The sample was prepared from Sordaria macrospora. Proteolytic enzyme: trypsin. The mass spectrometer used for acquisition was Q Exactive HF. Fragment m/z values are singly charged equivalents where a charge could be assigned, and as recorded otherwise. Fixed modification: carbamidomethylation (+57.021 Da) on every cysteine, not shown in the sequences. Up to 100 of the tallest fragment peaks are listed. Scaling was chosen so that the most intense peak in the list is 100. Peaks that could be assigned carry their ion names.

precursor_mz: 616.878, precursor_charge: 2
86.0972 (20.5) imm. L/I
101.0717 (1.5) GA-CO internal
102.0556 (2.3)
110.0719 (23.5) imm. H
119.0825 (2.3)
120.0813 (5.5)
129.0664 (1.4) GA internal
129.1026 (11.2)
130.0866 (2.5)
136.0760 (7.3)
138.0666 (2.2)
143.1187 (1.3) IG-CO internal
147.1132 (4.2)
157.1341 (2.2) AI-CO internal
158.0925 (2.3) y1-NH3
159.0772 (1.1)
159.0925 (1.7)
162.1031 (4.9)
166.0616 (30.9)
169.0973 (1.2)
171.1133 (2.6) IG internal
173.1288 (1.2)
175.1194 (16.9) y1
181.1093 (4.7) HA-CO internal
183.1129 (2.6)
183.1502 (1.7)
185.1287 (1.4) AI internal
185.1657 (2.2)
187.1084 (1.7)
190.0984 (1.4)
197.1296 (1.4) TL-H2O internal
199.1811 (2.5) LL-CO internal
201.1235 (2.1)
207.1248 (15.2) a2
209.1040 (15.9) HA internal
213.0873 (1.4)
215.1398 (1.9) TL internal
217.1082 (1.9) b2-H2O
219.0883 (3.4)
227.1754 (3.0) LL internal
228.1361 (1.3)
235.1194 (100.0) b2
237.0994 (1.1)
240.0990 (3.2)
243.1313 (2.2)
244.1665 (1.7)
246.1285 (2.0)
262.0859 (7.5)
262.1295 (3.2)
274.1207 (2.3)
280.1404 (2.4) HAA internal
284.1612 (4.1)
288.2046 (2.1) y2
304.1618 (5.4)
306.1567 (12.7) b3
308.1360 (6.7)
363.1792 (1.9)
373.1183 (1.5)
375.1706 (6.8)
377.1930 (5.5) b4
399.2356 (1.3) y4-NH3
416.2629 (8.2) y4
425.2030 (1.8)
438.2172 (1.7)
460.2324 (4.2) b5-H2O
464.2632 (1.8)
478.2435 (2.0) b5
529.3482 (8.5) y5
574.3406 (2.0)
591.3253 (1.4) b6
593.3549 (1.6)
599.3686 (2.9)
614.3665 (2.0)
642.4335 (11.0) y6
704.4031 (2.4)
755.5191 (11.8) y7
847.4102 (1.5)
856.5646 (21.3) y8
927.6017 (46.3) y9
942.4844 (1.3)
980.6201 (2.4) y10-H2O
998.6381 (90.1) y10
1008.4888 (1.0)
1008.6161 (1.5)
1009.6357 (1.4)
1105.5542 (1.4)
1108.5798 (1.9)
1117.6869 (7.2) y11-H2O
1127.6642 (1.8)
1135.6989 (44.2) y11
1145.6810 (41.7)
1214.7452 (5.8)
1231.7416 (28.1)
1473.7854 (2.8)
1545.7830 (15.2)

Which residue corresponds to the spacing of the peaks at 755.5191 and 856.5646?
With a residue mass of 101.0477, threonine (T) matches the gap of 101.0455.

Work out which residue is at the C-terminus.
R, arginine.

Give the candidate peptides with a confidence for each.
{"PHAATLLIGAIR": "high, 99%"}